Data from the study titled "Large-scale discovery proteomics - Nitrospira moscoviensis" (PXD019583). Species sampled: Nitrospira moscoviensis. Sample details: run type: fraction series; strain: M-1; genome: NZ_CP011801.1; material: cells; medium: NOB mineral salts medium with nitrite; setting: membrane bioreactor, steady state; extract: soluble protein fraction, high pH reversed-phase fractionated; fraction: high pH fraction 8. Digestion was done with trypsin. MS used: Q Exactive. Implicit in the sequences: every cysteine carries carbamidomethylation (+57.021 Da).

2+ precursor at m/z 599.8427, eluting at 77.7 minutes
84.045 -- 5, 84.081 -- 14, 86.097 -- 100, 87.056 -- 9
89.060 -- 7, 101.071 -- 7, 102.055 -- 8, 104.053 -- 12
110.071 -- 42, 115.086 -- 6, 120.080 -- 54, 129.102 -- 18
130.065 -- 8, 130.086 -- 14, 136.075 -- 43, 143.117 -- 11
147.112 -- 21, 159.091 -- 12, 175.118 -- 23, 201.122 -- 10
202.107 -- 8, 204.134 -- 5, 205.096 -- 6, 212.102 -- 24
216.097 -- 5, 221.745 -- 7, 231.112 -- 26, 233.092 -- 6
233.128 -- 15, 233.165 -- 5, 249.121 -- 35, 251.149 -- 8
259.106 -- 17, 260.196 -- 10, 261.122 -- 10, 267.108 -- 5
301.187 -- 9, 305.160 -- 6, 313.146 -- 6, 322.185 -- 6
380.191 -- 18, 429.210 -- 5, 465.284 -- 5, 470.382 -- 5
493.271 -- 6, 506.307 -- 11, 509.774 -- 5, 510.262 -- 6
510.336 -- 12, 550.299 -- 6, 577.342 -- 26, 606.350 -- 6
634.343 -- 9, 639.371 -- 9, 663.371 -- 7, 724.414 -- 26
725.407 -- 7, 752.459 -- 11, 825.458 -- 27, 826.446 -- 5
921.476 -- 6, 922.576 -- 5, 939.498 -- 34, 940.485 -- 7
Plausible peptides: {"EFGLLEHLLK": "99%"}
Precursor mass error: -4.1 ppm | Bonds covered: 6 of 9 | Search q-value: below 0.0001 | Source protein: DNA-binding response regulator in two-component regulatory system with PhoR (Or CreC) (phoB, A0A0K2G852) | Organism: Nitrospira moscoviensis | Precursor neutral mass: 1197.671 Da
Peak annotations:
  84.045 immonium E-18
  84.081 immonium K-17
  86.097 immonium L/I
  102.055 a1
  110.071 immonium H
  120.080 immonium F
  129.102 y1-18
  130.086 y1-17
  147.112 y1
  205.096 int(FG)
  249.121 a2
  251.149 int(HL)
  259.106 b2-18
  260.196 y2
  267.108 int(EH)
  380.191 int(LEH)
  429.210 b4-18
  510.336 y4
  639.371 y5
  752.459 y6
  921.476 b8-18
  922.576 y8
  939.498 b8
Probably co-isolated: YPNTFAALFR (2+, m/z 600.31): y1 175.118, b2 261.122, y2 322.185, y4 506.307, y5 577.342, y6 724.414, y7 825.458